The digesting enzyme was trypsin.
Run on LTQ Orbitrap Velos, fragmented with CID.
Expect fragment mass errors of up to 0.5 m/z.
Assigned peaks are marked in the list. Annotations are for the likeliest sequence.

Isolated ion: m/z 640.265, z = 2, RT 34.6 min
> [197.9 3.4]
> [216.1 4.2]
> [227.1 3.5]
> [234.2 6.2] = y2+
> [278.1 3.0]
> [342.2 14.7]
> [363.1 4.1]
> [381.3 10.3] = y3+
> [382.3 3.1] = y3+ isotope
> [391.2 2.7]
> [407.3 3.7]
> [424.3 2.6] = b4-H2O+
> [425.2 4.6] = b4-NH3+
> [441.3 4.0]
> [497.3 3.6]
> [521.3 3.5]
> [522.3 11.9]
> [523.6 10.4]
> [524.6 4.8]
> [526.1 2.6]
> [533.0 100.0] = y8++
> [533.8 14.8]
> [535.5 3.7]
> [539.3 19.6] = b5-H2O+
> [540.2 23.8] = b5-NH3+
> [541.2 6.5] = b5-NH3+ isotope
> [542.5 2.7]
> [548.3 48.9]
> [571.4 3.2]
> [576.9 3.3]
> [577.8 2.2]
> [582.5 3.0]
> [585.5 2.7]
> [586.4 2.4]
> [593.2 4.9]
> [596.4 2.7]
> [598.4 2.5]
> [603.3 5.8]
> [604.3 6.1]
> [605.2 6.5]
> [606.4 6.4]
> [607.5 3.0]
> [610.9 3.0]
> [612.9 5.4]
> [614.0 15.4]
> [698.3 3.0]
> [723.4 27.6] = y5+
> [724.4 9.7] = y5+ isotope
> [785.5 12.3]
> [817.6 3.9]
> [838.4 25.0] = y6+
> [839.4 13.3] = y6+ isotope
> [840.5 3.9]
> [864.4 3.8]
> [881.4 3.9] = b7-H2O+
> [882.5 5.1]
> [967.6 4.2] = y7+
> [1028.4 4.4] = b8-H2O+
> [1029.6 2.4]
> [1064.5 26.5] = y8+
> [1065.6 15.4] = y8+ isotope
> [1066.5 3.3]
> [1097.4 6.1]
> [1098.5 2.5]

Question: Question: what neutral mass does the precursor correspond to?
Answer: Neutral mass = 2 × (m/z − 1.00728) = 1278.515 Da.

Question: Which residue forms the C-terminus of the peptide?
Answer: K = lysine.

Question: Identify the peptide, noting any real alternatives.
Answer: QSPEDVY[Phospho]FSK, very strong

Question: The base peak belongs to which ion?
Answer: Peak m/z 533.0 -> y8++: the last 8 residues (PEDVYFSK), charge 2+.

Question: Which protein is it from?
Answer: Ephrin type-A receptor 2 (EPHA2, P29317), residues 569 to 578.